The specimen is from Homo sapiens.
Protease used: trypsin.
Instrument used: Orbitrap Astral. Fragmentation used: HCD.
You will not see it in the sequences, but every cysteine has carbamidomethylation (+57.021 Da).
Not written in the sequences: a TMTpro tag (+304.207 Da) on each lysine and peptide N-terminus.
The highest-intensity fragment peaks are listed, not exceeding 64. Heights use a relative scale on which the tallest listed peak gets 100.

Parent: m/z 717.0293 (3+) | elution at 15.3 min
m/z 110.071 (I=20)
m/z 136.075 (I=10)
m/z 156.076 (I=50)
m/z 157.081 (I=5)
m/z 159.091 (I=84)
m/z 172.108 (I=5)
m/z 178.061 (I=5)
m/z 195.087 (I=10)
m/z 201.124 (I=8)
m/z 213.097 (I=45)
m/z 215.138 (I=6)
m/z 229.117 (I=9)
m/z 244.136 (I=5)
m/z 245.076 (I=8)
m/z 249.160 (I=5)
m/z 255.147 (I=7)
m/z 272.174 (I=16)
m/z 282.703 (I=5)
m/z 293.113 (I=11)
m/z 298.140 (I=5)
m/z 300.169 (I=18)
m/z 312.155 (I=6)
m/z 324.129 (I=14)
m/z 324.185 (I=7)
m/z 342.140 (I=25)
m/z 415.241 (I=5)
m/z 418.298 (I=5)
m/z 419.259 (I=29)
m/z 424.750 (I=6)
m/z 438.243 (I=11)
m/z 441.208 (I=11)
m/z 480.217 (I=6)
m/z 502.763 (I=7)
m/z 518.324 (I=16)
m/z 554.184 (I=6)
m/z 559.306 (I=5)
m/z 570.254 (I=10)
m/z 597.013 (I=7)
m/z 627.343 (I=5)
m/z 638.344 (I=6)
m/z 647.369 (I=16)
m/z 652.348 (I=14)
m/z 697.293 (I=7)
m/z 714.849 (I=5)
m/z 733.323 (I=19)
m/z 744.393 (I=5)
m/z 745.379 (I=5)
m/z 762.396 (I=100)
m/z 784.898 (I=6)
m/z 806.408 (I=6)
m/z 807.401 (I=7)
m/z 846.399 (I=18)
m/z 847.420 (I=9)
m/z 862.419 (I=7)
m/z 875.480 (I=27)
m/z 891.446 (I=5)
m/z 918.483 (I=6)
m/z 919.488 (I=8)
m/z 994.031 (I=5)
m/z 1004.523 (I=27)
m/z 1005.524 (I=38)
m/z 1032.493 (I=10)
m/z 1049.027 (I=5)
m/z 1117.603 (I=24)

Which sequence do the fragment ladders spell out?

Precursor at m/z 717.0293 and 3+, hence neutral mass 2148.066 Da.

y series read C-terminus first; origin at water plus a proton (19.018):
y1 156.076: +137.058 = H
y2 213.097: +57.021 = G
y3 342.140: +129.043 = E
y4 441.208: +99.068 = V
y5 570.254: +129.046 = E
y6 733.323: +163.069 = Y
y7 846.399: +113.076 = L/I
y8 1032.493: +186.094 = W
MH+ - last y ion: 1116.58 = residues left unassigned

b ions, from the N-terminus, starting at a proton (1.007):
b1 419.259: +418.252 = N with the terminal +304.21
b2 518.324: +99.065 = V
b3 647.369: +129.045 = E
b4 762.396: +115.027 = D
b5 875.480: +113.084 = L/I
b6 1004.523: +129.043 = E
b7 1117.603: +113.080 = L/I

The peptide assignment is NVEDIELWLYEVEGH, for which the calculated mass is 2148.070 Da. These steps cannot tell L from I.

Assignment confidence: 99%
Annotation: 156.08 [y1]; 213.10 [y2]; 342.14 [y3]; 441.21 [y4]; 570.25 [y5]; 733.32 [y6]; 846.40 [y7]; 1032.49 [y8]; 419.26 [b1]; 518.32 [b2]; 647.37 [b3]; 762.40 [b4]; 875.48 [b5]; 1004.52 [b6]; 1117.60 [b7]; 195.09 [y2-H2O]; 324.13 [y3-H2O]; 744.39 [b4-H2O]; 745.38 [b4-NH3]; 201.12 [internal VE-CO]; 229.12 [internal VE]; 245.08 [internal ED]; 272.17 [internal LW-CO]; 293.11 [internal YE]; 300.17 [internal LW]; 110.07 [immonium H]; 136.08 [immonium Y]; 159.09 [immonium W]; 157.08 [y1 isotope]